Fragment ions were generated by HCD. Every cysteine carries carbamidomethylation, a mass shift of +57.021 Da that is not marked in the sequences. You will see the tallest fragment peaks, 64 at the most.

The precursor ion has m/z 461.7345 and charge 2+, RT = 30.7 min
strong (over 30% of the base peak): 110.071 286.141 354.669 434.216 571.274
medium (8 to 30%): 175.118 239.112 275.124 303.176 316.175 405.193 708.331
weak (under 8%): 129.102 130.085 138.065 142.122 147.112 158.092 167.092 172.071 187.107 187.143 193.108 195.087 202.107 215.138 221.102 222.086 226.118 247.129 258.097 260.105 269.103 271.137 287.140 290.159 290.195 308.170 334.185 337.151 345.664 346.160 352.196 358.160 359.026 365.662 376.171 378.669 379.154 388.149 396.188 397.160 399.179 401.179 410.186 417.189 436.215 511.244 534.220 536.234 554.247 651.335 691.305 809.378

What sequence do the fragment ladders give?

A precursor at m/z 461.7345 with charge 2+ means a neutral mass of 921.454 Da.

For the y series, read from the C-terminus and start from water plus a proton (19.018):
y1 175.118: +156.100 = R
y2 303.176: +128.058 = Q
y3 434.216: +131.040 = M
y4 571.274: +137.058 = H
y5 708.331: +137.057 = H
y6 809.378: +101.047 = T
Difference between MH+ and the last y ion: 113.08 = L/I

b series (read from the N-terminus; start 1.007, a proton):
b2 215.138: +214.131 = a gap, perhaps L/I + T
b3 352.196: +137.058 = H

Peptide matched to the spectrum: ITHHMQR, computed mass 921.460 Da. Telling L from I takes more than these masses.

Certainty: 0.99
Assignments:
| m/z | ion |
|---|---|
| 571.274 | y4 |
| 434.216 | y3 |
| 354.669 | y5^2 |
| 110.071 | immonium H |
| 286.141 | y4^2 |
| 708.331 | y5 |
| 175.118 | y1 |
| 239.112 | int TH |
| 405.193 | y6^2 |
| 275.124 | int HH |
| 303.176 | y2 |
| 187.143 | a2 |
| 334.185 | b3-18 |
| 554.247 | y4-17 |
| 809.378 | y6 |
| 269.103 | int HM |
| 352.196 | b3 |
| 221.102 | int TH-18 |
| 396.188 | y6-18^2 |
| 247.129 | int HH-28 |
| 215.138 | b2 |
| 260.105 | int MQ |
| 376.171 | int THH |
| 358.160 | int THH-18 |
| 417.189 | y3-17 |
| 397.160 | int HMQ |
| 691.305 | y5-17 |
| 346.160 | y5-17^2 |
| 158.092 | y1-17 |
| 534.220 | int HHMQ |